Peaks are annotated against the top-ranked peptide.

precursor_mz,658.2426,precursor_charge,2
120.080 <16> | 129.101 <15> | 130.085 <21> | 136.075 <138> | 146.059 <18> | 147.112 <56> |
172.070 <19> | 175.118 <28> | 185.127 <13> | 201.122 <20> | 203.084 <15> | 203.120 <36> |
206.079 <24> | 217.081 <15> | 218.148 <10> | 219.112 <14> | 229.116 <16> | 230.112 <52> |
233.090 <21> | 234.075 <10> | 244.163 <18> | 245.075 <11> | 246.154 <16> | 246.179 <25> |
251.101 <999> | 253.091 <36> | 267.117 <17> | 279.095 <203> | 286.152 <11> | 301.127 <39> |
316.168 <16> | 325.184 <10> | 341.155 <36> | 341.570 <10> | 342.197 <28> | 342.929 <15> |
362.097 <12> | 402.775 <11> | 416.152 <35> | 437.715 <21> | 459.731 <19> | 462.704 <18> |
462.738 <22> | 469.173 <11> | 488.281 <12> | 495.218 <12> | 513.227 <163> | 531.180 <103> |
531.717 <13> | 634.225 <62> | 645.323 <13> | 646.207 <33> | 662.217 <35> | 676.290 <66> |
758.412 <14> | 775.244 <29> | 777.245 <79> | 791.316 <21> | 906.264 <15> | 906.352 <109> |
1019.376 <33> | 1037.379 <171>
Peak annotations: 513.227 y4+; 676.290 y5+ +Y; 791.316 y6+ +D; 1037.379 y8+ +MD; 279.095 b2+ +DY; 495.218 y4-H2O+; 1019.376 y8-H2O+; 251.101 a2+; 217.081 internal-DE-CO; 245.075 internal-DE; 253.091 internal-HD; 301.127 internal-YH; 362.097 internal-MDD; 416.152 internal-DYH; 531.180 internal-DDYH; 136.075 immonium Y
Best hit: DYMDDYHDEL [0.99]
Modified residues: none
Chemical formula: C56H74N12O23S
Theoretical neutral mass: 1314.4710 Da
Precursor error: -0.3 ppm
Backbone bonds with an ion: 4 of 9
Neutral mass: 1314.471 Da

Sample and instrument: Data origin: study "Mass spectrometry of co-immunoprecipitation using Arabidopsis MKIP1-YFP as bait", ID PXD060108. Source organism: Arabidopsis thaliana. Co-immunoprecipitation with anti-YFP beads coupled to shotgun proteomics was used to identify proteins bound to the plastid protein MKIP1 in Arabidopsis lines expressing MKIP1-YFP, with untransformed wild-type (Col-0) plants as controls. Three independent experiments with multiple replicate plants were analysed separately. Soluble leaf proteins immunoprecipitated with anti-YFP µMACS beads; TCA precipitation, microwave trypsin digestion, optional Phoenix cleanup; nanoAcquity C18 90-min gradient, Q Exactive DDA top12 HCD; MaxQuant. Sample details: strain: Col-0; extract: anti-YFP co-immunoprecipitate. Cleavage enzyme: trypsin. Note that the instrument was Q Exactive. The peak lists were processed by MaxQuant, which moves fragments of known charge to their 1+ m/z.